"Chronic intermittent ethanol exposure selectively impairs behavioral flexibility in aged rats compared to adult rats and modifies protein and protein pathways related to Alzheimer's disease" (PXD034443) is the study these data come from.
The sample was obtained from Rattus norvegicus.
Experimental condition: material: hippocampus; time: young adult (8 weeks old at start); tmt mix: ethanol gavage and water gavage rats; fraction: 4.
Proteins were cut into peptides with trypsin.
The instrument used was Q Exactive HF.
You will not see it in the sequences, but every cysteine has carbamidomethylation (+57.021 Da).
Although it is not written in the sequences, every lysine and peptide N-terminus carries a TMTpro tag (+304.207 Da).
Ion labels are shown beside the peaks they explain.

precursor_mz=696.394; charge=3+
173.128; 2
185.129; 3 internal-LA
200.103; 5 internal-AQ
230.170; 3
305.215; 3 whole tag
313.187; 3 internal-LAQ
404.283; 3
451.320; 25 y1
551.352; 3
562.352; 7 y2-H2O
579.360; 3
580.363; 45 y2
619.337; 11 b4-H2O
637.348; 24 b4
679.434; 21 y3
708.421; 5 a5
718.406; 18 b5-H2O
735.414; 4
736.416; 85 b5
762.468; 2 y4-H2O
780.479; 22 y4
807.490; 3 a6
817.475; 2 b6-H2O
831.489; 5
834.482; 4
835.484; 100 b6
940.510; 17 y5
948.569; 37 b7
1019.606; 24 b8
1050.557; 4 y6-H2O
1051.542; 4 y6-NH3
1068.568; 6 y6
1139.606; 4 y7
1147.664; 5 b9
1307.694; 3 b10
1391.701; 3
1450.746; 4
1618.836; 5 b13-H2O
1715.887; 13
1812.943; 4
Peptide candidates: {"SSGTVVLAQCTVEK": "99%"}
Molecular formula: C77[13C]14H157N19[15N]4O29S
Monoisotopic mass: 2086.1589 Da
Matched intensity: 90%
Bond coverage: 10 of 13
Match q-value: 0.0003
Protein match: Copine-6 (Cpne6, A6KH05)
Residues: 278-291
Measured neutral mass: 2086.160 Da
Residues the ladder does not order: S1-T4